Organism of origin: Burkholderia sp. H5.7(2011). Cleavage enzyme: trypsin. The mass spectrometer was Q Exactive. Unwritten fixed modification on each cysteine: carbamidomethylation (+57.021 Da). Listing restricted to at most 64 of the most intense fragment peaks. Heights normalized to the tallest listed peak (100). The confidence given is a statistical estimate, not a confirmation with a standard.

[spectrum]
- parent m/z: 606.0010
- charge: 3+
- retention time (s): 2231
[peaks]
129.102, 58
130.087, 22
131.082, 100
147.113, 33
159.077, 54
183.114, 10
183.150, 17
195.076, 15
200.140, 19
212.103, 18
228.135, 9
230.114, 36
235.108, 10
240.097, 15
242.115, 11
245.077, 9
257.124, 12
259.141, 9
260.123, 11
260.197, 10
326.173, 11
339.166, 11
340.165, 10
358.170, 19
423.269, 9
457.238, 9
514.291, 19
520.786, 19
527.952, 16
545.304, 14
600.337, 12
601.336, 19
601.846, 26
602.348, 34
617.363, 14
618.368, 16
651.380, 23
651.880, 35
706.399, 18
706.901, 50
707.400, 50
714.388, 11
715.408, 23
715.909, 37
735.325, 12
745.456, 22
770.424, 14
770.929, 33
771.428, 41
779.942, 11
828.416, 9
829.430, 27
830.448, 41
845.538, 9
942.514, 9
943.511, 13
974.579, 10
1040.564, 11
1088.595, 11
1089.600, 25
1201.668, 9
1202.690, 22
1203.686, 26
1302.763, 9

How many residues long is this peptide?
16 residues in total.

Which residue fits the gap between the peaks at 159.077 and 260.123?
The spacing of 101.046 matches threonine (T), whose residue mass is 101.048.

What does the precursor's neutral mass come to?
Neutral mass = 3 × (m/z − 1.00728) = 1814.981 Da.

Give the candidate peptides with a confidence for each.
SATQQVLDEVKQQTIK - 0.99

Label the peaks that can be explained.
a2 131.08; y1-H2O 129.10; b2 159.08; y1 147.11; y6 745.46; y1-NH3 130.09; internal-TQQ 358.17; y12-NH3²⁺ 706.40; y13-NH3²⁺ 770.42; y5 617.36; y5-NH3 600.34; b3 260.12; b3-H2O 242.12; y9 1088.60; internal-TQQ-H2O 340.17; y2 260.20; internal-TQQV 457.24

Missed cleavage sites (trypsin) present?
The count is 1, after K11.

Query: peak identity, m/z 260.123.
That peak, m/z 260.123, is b3: the first 3 residues (SAT), charge 1+.